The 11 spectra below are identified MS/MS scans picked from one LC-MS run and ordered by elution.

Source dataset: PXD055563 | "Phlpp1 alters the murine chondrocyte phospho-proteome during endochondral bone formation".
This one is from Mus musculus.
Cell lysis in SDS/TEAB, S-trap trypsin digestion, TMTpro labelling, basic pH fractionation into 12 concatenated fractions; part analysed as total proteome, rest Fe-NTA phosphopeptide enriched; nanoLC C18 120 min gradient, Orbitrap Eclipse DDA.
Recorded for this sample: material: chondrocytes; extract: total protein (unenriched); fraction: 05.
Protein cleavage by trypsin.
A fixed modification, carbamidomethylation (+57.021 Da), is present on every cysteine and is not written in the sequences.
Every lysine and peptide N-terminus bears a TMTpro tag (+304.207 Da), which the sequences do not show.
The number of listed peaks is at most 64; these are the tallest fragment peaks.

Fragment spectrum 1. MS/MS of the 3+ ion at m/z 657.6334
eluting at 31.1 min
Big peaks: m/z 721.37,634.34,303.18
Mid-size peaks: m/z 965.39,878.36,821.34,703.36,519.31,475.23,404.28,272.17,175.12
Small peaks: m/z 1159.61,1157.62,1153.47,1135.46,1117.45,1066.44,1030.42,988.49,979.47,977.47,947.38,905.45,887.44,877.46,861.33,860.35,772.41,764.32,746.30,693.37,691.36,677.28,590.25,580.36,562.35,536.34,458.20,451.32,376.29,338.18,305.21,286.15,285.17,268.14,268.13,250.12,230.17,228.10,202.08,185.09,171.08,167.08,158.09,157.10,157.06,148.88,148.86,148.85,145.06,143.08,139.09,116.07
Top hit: VDDSPSTSGGSSDGDQR [0.99]
Precursor mass error: -0.1 ppm; Protein's organism: Mus musculus
Matched peaks: 145.06 [internal SG] | 157.10 [internal SP-CO] | 158.09 [y1-NH3] | 167.08 [internal SP-H2O] | 175.12 [y1] | 185.09 [internal SP] | 202.08 [internal SGG] | 285.17 [y2-H2O] | 286.15 [y2-NH3] | 303.18 [y2] | 305.21 [cleaved tag] | 376.29 [a1] | 404.28 [b1] | 458.20 [y4-NH3] | 475.23 [y4] | 519.31 [b2] | 590.25 [y5] | 634.34 [b3] | 677.28 [y6] | 693.37 [a4] | 703.36 [b4-H2O] | 721.37 [b4] | 746.30 [y7-H2O] | 764.32 [y7] | 821.34 [y8] | 860.35 [y9-H2O] | 861.33 [y9-NH3] | 877.46 [a6] | 878.36 [y9] | 887.44 [b6-H2O] | 905.45 [b6] | 947.38 [y10-H2O] | 965.39 [y10] | 988.49 [b7-H2O] | 1066.44 [y11] | 1135.46 [y12-H2O] | 1153.47 [y12]

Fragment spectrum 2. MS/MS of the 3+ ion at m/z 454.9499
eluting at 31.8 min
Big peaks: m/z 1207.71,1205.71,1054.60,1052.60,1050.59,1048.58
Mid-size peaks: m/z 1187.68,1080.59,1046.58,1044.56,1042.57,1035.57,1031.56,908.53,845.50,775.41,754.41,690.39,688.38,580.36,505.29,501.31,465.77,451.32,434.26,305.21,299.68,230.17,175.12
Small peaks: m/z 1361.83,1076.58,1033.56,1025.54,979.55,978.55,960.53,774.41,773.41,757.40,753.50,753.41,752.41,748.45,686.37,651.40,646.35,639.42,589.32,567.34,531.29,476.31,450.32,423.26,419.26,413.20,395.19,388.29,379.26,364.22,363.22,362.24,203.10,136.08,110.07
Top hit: GRPPAEK [0.99]
Precursor mass error: +0.2 ppm
Matched peaks: 299.68 [b3-NH3^2+] | 305.21 [cleaved tag] | 362.24 [b1] | 423.26 [y5^2+] | 451.32 [y1] | 501.31 [y6^2+] | 580.36 [y2] | 651.40 [y3] | 748.45 [y4] | 845.50 [y5]

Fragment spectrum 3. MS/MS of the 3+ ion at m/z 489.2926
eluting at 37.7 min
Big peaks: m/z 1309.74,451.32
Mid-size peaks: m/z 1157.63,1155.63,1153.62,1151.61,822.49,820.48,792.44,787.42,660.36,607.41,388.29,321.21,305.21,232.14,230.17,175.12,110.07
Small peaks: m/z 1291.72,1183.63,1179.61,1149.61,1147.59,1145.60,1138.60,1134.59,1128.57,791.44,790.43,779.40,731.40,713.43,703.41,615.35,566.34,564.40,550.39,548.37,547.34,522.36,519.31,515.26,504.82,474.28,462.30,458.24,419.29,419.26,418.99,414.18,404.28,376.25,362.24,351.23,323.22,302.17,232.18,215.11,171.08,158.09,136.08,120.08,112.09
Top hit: VDKGPEGR [0.90]
Precursor mass error: +1.0 ppm; Protein's organism: Mus musculus
Matched peaks: 112.09 [immonium R-NH3] | 158.09 [y1-NH3] | 175.12 [y1] | 215.11 [y2-NH3] | 232.14 [y2] | 305.21 [cleaved tag] | 404.28 [b1] | 458.24 [y4] | 474.28 [y6^2+] | 504.82 [b4^2+] | 515.26 [y5] | 519.31 [b2]

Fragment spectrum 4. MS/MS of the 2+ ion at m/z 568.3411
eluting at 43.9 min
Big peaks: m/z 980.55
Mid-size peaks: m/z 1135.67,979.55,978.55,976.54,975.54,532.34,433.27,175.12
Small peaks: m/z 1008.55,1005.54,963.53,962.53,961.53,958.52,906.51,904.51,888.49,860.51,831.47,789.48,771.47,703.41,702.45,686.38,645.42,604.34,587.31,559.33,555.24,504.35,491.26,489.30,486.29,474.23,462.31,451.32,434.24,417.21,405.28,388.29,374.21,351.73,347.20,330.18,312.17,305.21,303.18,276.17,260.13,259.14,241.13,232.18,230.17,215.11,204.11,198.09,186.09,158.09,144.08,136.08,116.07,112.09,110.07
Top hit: QVLGSATR [0.99]
Precursor mass error: -0.5 ppm; Protein's organism: Mus musculus
Matched peaks: 112.09 [immonium R-NH3] | 158.09 [y1-NH3] | 175.12 [y1] | 259.14 [y2-NH3] | 276.17 [y2] | 305.21 [cleaved tag] | 330.18 [y3-NH3] | 347.20 [y3] | 405.28 [a1] | 417.21 [y4-NH3] | 433.27 [b1] | 434.24 [y4] | 474.23 [y5-NH3] | 491.26 [y5] | 504.35 [a2] | 532.34 [b2] | 559.33 [prec-H2O^2+] | 587.31 [y6-NH3] | 604.34 [y6] | 645.42 [b3] | 686.38 [y7-NH3] | 702.45 [b4] | 703.41 [y7] | 771.47 [b5-H2O] | 789.48 [b5] | 860.51 [b6] | 1135.67 [prec]

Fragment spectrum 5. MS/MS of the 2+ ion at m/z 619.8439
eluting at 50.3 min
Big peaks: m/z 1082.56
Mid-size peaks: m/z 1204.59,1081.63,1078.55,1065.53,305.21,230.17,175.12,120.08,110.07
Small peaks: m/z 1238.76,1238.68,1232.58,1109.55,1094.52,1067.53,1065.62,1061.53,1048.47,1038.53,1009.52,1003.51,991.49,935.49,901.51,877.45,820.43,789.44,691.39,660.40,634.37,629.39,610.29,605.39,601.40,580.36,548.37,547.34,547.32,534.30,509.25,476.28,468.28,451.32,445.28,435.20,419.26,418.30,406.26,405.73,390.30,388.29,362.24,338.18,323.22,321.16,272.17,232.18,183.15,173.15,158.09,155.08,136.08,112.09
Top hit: GGPLTGNYR [0.90]
Precursor mass error: -0.6 ppm; Protein's organism: Mus musculus
Matched peaks: 112.09 [immonium R-NH3] | 136.08 [immonium Y] | 158.09 [y1-NH3] | 175.12 [y1] | 305.21 [cleaved tag] | 321.16 [y2-NH3] | 338.18 [y2] | 362.24 [b1] | 419.26 [b2] | 435.20 [y3-NH3] | 509.25 [y4] | 601.40 [a4] | 610.29 [y5] | 629.39 [b4] | 820.43 [y7] | 877.45 [y8] | 901.51 [b7] | 1238.68 [prec]

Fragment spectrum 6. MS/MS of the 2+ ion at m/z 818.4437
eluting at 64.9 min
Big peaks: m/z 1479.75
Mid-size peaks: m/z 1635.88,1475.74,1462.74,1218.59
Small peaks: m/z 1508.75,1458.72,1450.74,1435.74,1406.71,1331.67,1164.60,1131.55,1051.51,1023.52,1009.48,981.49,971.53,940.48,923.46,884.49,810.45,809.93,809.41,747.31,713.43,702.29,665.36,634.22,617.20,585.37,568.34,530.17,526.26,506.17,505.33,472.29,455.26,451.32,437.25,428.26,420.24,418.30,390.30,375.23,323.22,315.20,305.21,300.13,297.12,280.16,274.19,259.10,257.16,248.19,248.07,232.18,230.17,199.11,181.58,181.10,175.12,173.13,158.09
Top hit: ISCSGNQLPTVR [0.99]
Precursor mass error: -0.4 ppm; Protein's organism: Mus musculus
Matched peaks: 158.09 [y1-NH3] | 175.12 [y1] | 257.16 [y2-NH3] | 259.10 [internal SGN] | 274.19 [y2] | 300.13 [internal GNQ] | 305.21 [cleaved tag] | 375.23 [y3] | 390.30 [a1] | 418.30 [b1] | 455.26 [y4-NH3] | 472.29 [y4] | 505.33 [b2] | 568.34 [y5-NH3] | 585.37 [y5] | 665.36 [b3] | 713.43 [y6] | 809.41 [b5] | 809.93 [prec-NH3^2+] | 810.45 [y7-NH3] | 884.49 [y8] | 923.46 [b6] | 971.53 [y9] | 1023.52 [a7] | 1051.51 [b7] | 1131.55 [y10] | 1164.60 [b8] | 1218.59 [y11] | 1635.88 [prec]

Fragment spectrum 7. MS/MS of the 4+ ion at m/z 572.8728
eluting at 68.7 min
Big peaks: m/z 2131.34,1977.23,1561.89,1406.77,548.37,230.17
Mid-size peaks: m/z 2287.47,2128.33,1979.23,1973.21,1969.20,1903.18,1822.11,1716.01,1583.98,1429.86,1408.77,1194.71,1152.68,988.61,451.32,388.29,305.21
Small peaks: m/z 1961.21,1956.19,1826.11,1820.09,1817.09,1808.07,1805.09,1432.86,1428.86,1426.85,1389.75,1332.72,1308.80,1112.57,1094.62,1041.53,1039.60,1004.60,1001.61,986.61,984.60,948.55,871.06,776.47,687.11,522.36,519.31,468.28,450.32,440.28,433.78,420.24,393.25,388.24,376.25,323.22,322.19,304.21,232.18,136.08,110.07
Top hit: KELSELKPK [0.90]
Precursor mass error: -0.0 ppm; Protein's organism: Mus musculus
Matched peaks: 305.21 [cleaved tag] | 433.78 [b2^2+] | 451.32 [y1] | 548.37 [y2] | 776.47 [y8^2+] | 871.06 [b7^2+] | 1308.80 [b6]

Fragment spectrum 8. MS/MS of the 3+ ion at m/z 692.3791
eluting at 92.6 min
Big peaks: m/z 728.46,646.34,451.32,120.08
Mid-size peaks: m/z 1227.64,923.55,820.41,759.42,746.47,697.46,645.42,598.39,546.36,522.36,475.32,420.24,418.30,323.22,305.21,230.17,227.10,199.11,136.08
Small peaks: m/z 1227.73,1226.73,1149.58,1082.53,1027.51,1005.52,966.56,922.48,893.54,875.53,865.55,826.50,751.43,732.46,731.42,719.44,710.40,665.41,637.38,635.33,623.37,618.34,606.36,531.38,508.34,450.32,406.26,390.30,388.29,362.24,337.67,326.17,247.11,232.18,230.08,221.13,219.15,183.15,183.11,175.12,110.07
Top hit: DPEIYTEPEVFK [0.99]
Precursor mass error: +1.7 ppm; Protein's organism: Mus musculus
Matched peaks: 120.08 [immonium F] | 136.08 [immonium Y] | 305.21 [cleaved tag] | 326.17 [internal PEV] | 420.24 [b1] | 451.32 [y1] | 598.39 [y2] | 618.34 [a3] | 646.34 [b3] | 697.46 [y3] | 731.42 [a4] | 759.42 [b4] | 826.50 [y4] | 922.48 [b5] | 923.55 [y5] | 1005.52 [b6-H2O]

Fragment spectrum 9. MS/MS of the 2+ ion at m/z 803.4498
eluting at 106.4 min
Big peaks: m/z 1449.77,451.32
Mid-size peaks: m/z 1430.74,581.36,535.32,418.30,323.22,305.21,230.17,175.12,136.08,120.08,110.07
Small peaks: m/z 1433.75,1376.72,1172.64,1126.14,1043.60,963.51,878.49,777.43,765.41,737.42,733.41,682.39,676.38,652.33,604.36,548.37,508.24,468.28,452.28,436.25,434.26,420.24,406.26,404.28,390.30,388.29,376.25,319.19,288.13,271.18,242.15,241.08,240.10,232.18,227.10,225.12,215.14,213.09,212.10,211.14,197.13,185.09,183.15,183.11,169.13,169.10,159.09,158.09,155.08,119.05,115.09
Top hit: EELTWLQNLR [0.90]
Precursor mass error: +0.2 ppm; Protein's organism: Mus musculus
Matched peaks: 158.09 [y1-NH3] | 159.09 [immonium W] | 175.12 [y1] | 271.18 [y2-NH3] | 305.21 [cleaved tag] | 406.26 [a1] | 434.26 [b1] | 676.38 [b3] | 777.43 [b4] | 963.51 [b5] | 1043.60 [y8] | 1172.64 [y9]

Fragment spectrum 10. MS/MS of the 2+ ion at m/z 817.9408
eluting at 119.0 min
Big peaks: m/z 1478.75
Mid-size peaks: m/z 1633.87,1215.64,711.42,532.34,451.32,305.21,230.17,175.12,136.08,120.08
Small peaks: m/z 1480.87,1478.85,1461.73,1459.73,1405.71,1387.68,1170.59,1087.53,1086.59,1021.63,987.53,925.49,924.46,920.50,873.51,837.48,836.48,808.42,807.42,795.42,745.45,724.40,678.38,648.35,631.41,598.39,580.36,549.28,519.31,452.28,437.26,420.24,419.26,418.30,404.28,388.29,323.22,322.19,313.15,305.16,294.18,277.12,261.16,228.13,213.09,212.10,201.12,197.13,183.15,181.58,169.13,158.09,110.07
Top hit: DEVFEYIIFR [0.99]
Precursor mass error: -0.4 ppm; Protein's organism: Mus musculus
Matched peaks: 120.08 [immonium F] | 136.08 [immonium Y] | 158.09 [y1-NH3] | 175.12 [y1] | 305.16 [y2-NH3] | 305.21 [cleaved tag] | 322.19 [y2] | 420.24 [b1] | 549.28 [b2] | 648.35 [b3] | 711.42 [y5] | 795.42 [b4] | 924.46 [b5] | 987.53 [y7] | 1086.59 [y8] | 1087.53 [b6] | 1215.64 [y9]

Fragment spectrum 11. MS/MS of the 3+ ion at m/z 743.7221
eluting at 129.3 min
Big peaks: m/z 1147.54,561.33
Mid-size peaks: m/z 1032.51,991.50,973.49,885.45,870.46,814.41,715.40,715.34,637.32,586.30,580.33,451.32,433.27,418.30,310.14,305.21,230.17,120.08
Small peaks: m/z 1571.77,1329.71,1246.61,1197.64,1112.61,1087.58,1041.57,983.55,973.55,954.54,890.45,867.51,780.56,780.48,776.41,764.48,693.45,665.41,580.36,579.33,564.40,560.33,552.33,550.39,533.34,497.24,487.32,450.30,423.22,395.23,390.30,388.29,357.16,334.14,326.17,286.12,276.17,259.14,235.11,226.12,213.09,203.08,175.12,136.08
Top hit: QQPPDLVDFAVEYFTR [0.99]
Precursor mass error: +0.3 ppm; Protein's organism: Mus musculus
Matched peaks: 120.08 [immonium F] | 136.08 [immonium Y] | 175.12 [y1] | 213.09 [internal PD] | 226.12 [internal QP] | 259.14 [y2-NH3] | 276.17 [y2] | 305.21 [cleaved tag] | 310.14 [internal PPD] | 326.17 [internal PDL] | 334.14 [internal DFA] | 423.22 [internal PPDL] | 433.27 [b1] | 533.34 [a2] | 561.33 [b2] | 586.30 [y4] | 637.32 [internal PPDLVD] | 715.34 [y5] | 814.41 [y6] | 870.46 [b5] | 885.45 [y7] | 983.55 [b6] | 1032.51 [y8] | 1147.54 [y9] | 1197.64 [b8] | 1246.61 [y10] | 1571.77 [y13]